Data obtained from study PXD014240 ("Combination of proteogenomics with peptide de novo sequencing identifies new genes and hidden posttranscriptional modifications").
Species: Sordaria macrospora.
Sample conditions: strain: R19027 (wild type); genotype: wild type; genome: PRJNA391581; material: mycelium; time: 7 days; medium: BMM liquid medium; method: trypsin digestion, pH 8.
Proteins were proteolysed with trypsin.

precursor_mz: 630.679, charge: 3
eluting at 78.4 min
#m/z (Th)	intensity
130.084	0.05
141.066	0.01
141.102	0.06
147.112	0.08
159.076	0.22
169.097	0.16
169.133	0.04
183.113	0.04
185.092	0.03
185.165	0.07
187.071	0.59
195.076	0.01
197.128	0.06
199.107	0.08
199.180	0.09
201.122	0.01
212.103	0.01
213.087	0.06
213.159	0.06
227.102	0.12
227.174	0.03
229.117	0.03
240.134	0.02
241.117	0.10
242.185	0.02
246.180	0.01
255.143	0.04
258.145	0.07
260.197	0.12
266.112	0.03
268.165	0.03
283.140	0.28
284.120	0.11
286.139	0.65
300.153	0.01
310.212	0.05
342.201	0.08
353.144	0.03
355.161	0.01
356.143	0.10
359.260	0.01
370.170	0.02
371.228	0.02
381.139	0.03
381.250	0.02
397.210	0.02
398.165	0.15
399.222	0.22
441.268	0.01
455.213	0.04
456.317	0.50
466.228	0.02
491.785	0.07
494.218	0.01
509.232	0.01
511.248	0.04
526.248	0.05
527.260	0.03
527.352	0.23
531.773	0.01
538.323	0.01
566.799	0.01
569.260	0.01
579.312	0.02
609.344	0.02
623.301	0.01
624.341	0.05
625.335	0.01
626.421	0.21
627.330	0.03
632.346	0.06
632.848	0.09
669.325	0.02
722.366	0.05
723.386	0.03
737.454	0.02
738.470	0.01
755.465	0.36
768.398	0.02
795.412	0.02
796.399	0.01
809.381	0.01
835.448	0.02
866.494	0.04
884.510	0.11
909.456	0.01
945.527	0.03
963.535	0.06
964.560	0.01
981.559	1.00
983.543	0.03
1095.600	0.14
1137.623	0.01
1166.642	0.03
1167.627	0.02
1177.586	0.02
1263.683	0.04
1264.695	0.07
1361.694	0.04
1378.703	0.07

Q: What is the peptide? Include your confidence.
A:
- DAVIIDPANPEEVAPVLK (99%)

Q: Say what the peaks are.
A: y1 147.112 | y2 260.197 | y3 359.260 | y4 456.317 | y5 527.352 | y6 626.421 | y7 755.465 | y8 884.510 | y9 981.559 | y10 1095.600 | y11 1166.642 | y12 1263.683 | y12 2+ 632.346 | y13 1378.703 | b2 187.071 | b3 286.139 | b4 399.222 | b6 627.330 | b8 795.412 | b9 909.456 | y1-NH3 130.084 | y2-H2O 242.185 | y7-H2O 737.454 | y8-H2O 866.494 | y9-H2O 963.535 | y13-NH3 1361.694 | a2 159.076 | a3 258.145 | a4 371.228 | int. PA-CO 141.102 | int. PA 169.097 | int. PV-CO 169.133 | int. DP-CO 185.092 | int. VI-CO 185.165 | int. PV 197.128 | int. PE-CO 199.107 | int. II-CO 199.180 | int. ID-CO 201.122 | int. NP 212.103 | int. DP 213.087 | int. VI 213.159 | int. PE 227.102 | int. II 227.174 | int. ID 229.117 | int. VAP 268.165 | int. PAN 283.140 | int. EVA 300.153 | int. PVL 310.212 | int. IID 342.201 | int. PEE 356.143 | int. APVL 381.250 | int. IDPA 397.210 | int. DPAN 398.165 | int. VIID 441.268 | int. PEEV 455.213 | int. PANPE 509.232 | int. PEEVA 526.248 | int. PEEVAP 623.301

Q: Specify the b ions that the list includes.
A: b2, b3, b4, b6, b8 and b9.

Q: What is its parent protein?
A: hydroxyacylglutathione hydrolase (SMACR_02597, A0A8S9A722), residues 52 to 69.